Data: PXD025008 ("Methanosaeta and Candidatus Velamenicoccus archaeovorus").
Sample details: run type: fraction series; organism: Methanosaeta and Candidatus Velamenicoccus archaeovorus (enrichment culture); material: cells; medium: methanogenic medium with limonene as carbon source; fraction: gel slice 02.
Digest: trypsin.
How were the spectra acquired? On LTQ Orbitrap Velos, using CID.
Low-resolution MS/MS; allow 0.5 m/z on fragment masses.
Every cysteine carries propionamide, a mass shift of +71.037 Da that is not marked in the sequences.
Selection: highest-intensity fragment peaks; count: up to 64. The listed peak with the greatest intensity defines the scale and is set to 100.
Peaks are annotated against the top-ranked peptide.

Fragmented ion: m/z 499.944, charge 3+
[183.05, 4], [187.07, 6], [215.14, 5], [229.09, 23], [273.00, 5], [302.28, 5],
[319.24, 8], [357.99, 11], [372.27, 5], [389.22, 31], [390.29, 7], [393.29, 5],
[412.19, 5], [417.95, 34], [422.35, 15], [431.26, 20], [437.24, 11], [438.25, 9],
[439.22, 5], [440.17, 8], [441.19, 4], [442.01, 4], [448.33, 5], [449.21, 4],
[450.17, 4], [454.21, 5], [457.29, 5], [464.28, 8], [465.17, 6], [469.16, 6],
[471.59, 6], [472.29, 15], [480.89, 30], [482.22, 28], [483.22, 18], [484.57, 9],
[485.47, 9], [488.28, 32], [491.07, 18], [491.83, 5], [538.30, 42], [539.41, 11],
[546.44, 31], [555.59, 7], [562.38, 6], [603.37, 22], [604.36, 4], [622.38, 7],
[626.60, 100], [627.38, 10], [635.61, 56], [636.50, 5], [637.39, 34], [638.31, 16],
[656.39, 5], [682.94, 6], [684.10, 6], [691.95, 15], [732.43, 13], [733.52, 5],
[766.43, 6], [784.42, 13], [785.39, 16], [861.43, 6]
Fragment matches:
635.61 y11++
538.30 b5
637.39 b6
389.22 y3
546.44 b10-H2O++
480.89 y8++
229.09 b2
603.37 y5
431.26 y7++
638.31 b6 isotope
422.35 y7-H2O++
732.43 y6
539.41 b5 isotope
319.24 b6++
390.29 y3 isotope
861.43 y7
766.43 b7
733.52 y6 isotope
448.33 b8++
604.36 y5 isotope
Assignment: IDPLVVEETLNQK (confidence 99%)
Modifications: none | Calculated monoisotopic mass: 1496.8086 Da | Matched intensity: 44% | Backbone bonds with an ion: 6 of 12 | Precursor neutral mass: 1496.810 Da | Order taken from the database: I1-D2, P3-V5, T9-L10, N11-K13